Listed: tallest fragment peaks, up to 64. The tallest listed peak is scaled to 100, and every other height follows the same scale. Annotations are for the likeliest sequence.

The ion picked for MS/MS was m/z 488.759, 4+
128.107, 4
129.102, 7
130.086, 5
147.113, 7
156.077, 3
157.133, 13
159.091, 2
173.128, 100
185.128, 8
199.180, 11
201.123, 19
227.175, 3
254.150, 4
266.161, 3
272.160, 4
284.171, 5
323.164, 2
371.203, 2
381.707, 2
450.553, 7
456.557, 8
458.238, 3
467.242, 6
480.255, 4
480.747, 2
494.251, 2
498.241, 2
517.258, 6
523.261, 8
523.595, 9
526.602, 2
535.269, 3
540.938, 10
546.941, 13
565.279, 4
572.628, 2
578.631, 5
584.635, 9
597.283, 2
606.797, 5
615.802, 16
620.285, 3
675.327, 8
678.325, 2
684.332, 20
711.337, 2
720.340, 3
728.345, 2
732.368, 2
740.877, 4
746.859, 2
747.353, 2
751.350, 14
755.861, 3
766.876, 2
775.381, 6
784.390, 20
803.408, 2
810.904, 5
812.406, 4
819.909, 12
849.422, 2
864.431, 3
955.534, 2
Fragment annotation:
mz,ion
147.113,y1
284.171,y2
371.203,y3
565.279,y4
728.345,y5
615.802,y10²⁺
684.332,y11²⁺
456.557,y11³⁺
740.877,y12²⁺
494.251,y12³⁺
784.390,y13²⁺
523.261,y13³⁺
819.909,y14²⁺
546.941,y14³⁺
584.635,y15³⁺
201.123,b2
129.102,y1-H2O
130.086,y1-NH3
266.161,y2-H2O
606.797,y10-H2O²⁺
675.327,y11-H2O²⁺
775.381,y13-H2O²⁺
810.904,y14-H2O²⁺
173.128,a2
157.133,int. LA-CO
185.128,int. LA
199.180,int. LL-CO
227.175,int. LL
254.150,int. LAS-H2O
272.160,int. LAS
523.595,y13³⁺+i
Best match: SLLASLHTSRSAYH(cam)SHK (favoured)
Neutral mass: 1951.007 Da

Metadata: The peptides come from proteins digested with trypsin. Spectra were acquired by HCD fragmentation; the instrument was Orbitrap Exploris 480.